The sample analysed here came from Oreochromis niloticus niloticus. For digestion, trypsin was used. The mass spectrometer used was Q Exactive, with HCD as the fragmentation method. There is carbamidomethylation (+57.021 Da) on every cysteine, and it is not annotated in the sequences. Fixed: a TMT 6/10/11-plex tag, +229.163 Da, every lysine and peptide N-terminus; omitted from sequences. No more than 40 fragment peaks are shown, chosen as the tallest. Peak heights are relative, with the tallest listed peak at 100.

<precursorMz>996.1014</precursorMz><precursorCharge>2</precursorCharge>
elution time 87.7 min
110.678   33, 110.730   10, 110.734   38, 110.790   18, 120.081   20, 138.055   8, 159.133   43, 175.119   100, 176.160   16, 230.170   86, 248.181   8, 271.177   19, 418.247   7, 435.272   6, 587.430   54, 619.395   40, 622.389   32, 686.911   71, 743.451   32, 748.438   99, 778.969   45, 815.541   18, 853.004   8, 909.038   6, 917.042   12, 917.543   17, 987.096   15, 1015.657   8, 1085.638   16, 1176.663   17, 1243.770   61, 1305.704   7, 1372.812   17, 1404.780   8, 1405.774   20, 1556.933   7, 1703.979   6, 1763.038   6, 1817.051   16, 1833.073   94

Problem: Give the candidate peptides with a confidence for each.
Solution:
  KVESLLDEIAFLR (confidence 0.99)

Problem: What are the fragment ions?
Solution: 175.12 (y1+) | 748.44 (y6+) | 230.17 (cleaved tag) | 686.91 (b8++) | 1243.77 (b7+) | 587.43 (b1+) | 778.97 (b10++) | 619.40 (y5+) | 743.45 (b9++) | 622.39 (b7++) | 120.08 (Imm-F) | 271.18 (y2-NH3+) | 815.54 (b3+) | 1176.66 (y10+) | 1372.81 (b8+) | 987.10 (p-H2O++) | 1015.66 (b5+) | 1404.78 (y12+) | 1556.93 (b10+) | 1305.70 (y11+) | 418.25 (y3-NH3+) | 909.04 (b12++) | 435.27 (y3+)

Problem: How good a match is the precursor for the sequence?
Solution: The calculated m/z equals 996.1007; accordingly, the error equals +0.7 ppm.

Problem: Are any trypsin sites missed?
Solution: 1, located after K1.